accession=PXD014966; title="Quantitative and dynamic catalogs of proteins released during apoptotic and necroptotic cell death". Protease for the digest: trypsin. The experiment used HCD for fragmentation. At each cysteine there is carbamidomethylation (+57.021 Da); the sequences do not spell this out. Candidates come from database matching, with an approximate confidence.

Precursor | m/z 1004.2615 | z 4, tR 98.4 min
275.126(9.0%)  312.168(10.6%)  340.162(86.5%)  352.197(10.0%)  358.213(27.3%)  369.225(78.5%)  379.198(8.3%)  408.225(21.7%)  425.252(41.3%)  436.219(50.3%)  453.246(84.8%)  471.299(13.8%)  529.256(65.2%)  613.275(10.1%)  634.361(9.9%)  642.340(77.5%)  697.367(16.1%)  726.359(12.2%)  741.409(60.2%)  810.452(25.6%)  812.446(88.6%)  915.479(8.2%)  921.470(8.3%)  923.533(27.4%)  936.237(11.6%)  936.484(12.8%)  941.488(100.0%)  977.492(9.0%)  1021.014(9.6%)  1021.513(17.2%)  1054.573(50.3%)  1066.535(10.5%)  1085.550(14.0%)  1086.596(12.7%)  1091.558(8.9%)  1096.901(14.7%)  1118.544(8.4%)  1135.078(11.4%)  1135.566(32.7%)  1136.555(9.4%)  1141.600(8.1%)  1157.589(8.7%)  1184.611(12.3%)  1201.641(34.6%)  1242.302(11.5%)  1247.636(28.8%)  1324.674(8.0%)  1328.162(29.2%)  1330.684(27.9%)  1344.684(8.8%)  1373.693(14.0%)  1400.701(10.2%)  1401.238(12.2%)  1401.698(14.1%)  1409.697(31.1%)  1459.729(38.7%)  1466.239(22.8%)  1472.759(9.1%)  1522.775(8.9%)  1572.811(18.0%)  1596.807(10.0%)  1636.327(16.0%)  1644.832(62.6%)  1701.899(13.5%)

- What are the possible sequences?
  LCPGGQLPFLLYGTEVHTDTNKIEEFLEAVLCPPR, 99%

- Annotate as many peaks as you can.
  941.49,y8+
812.45,y7+
340.16,PGGQ internal
453.25,PGGQL internal
369.23,y3+
642.34,y5+
529.26,y4+
1644.83,y28++
741.41,y6+
1054.57,y9+
1459.73,y12+
1201.64,y10+
1409.70,y24++
1328.16,y23++
1247.64,y33+++
1330.68,y11+
358.21,LPF internal
1466.24,y25++
1572.81,y13+
1636.33,y28-NH3++
1096.90,y28+++
471.30,LPFL internal
1184.61,y20++
726.36,b7+
1135.08,y19++
1066.54,y18++
613.28,b6+
352.20,y3-NH3+
634.36,PFLLY internal
1522.78,y26++

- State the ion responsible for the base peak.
  m/z 941.488 is assigned as y8+, that is, the last 8 residues (EAVLCPPR), charge 1+.

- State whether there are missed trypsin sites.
  1 skipped, after K22.